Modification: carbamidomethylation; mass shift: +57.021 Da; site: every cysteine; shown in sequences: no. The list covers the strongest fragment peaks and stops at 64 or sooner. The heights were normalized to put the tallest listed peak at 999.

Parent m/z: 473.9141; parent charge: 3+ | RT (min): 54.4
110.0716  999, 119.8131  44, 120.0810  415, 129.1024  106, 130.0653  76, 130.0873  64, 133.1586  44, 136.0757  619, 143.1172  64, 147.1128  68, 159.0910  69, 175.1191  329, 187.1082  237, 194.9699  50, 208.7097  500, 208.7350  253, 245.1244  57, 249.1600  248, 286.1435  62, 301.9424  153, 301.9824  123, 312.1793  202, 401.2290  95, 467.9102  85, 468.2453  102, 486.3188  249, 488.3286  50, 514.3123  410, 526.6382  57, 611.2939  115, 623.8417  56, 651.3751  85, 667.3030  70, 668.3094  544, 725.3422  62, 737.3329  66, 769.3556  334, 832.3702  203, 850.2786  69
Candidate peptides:
1. RPFLHTGSWYR	tentative
2. RPFIHTGSWYR	tentative
Leucine and isoleucine cannot be told apart here.
Precursor neutral mass: 1418.720 Da
Fragment matches, taking the likeliest candidate:
y1: 175.1191
y4: 611.2939
y5: 668.3094
y6: 769.3556
b3: 401.2290
b4: 514.3123
b5: 651.3751
a4: 486.3188
precursor-H2O+++: 467.9102
precursor-NH3+++: 468.2453
Imm-H: 110.0716
Imm-F: 120.0810
Imm-Y: 136.0757
Imm-W: 159.0910

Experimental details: Source species: Arabidopsis thaliana. Sample details: strain: Columbia-0; genotype: wild type. Digested with trypsin. Instrument: Q Exactive HF; fragmentation: HCD.